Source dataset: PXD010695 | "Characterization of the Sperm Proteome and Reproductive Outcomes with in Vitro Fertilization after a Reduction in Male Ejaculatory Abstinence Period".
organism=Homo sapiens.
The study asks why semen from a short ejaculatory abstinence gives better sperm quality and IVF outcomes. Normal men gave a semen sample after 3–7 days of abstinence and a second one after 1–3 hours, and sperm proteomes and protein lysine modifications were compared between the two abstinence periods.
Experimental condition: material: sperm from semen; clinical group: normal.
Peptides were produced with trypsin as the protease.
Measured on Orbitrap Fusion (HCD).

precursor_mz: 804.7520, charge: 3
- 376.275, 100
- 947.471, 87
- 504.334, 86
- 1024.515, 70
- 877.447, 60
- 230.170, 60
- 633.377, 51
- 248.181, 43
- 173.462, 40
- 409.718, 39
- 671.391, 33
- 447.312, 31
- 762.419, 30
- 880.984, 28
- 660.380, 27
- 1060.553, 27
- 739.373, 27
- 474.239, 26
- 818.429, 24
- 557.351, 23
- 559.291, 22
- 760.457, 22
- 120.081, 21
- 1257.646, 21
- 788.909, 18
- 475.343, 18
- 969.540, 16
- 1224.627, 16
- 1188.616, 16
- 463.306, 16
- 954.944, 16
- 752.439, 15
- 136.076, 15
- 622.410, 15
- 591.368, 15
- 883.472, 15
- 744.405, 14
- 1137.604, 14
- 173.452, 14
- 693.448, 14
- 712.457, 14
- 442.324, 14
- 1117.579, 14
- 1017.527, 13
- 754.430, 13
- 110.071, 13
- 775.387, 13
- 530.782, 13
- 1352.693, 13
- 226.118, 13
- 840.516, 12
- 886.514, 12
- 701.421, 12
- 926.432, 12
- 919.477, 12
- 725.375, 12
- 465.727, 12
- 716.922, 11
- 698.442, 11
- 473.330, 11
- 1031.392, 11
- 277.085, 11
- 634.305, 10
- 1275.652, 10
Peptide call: [+229.1629]-VLN[+0.9840]NM[+15.9949]EIGASLFDEEGAK[+229.1629] (high, 98%)
Precursor mass error: +1.9 ppm
Share of listed intensity explained: 59%
Protein match: Phosphoglycerate kinase 2 (PGK2, P07205)
Organism: Homo sapiens
Observed mass: 2411.234 Da
Order taken from the database: V1-L2
Peaks accounted for: [(376.275, "y1"), (447.312, "y2"), (504.334, "y3"), (633.377, "y4"), (762.419, "y5"), (877.447, "y6"), (1024.515, "y7"), (1137.604, "y8"), (1224.627, "y9"), (1352.693, "y11"), (442.324, "b2"), (557.351, "b3"), (671.391, "b4"), (818.429, "b5"), (947.471, "b6"), (1060.553, "b7"), (1117.579, "b8"), (1188.616, "b9"), (1275.652, "b10"), (744.405, "y5-H2O"), (788.909, "y13-H2O(2+)"), (754.430, "b5-CH4SO"), (883.472, "b6-CH4SO"), (1257.646, "b10-H2O"), (919.477, "a6"), (277.085, "int. M[+15.9949]E"), (120.081, "immonium F"), (230.170, "intact tag")]